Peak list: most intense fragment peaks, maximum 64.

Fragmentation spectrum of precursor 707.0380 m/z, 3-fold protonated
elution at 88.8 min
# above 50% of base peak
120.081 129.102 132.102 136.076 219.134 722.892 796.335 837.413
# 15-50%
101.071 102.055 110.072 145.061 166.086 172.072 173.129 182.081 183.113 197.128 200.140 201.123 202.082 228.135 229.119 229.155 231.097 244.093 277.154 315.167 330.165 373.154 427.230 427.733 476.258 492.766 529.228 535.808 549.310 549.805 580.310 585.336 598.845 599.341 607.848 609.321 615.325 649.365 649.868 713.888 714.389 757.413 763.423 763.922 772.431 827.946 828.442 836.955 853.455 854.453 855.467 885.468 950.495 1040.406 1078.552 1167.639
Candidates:
  QVKQKGADFLVTEVENGGSL (probable, 90%)
Mass error: -1.7 ppm
Cleavages seen: 8 of 19
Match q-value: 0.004
Protein: Pyruvate kinase PKM (PKM, P14618)
Measured neutral mass: 2118.092 Da
Peaks accounted for: 101.071 (a1) | 102.055 (imm. E) | 120.081 (imm. F) | 132.102 (y1) | 145.061 (int GS) | 172.072 (int NG) | 200.140 (a2) | 201.123 (y2-H2O) | 202.082 (int GGS) | 219.134 (y2) | 228.135 (b2) | 229.119 (int EV) | 231.097 (int TE) | 244.093 (int EN) | 315.167 (y4-H2O) | 330.165 (int VTE) | 492.766 (b9-H2O²⁺) | 549.310 (b10-H2O²⁺) | 549.805 (b10-NH3²⁺) | 598.845 (b11-H2O²⁺) | 599.341 (b11-NH3²⁺) | 607.848 (b11²⁺) | 649.365 (b12-H2O²⁺) | 649.868 (b12-NH3²⁺) | 713.888 (b13-H2O²⁺) | 714.389 (b13-NH3²⁺) | 722.892 (b13²⁺) | 763.423 (b14-H2O²⁺) | 763.922 (b14-NH3²⁺) | 772.431 (b14²⁺) | 827.946 (b15-H2O²⁺) | 828.442 (b15-NH3²⁺) | 836.955 (b15²⁺) | 855.467 (b8) | 885.468 (b16-NH3²⁺)

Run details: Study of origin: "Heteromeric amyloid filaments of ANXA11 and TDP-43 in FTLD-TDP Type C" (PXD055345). Taxon: Homo sapiens. Recorded for this sample: material: prefrontal cortex, sarkosyl-insoluble filament extract; clinical group: FTLD-TDP type C; extract: sarkosyl-insoluble, chymotrypsin digest; fraction: 3. Peptides were generated by digestion with chymotrypsin. Fragmentation: HCD; instrument: Q Exactive Plus.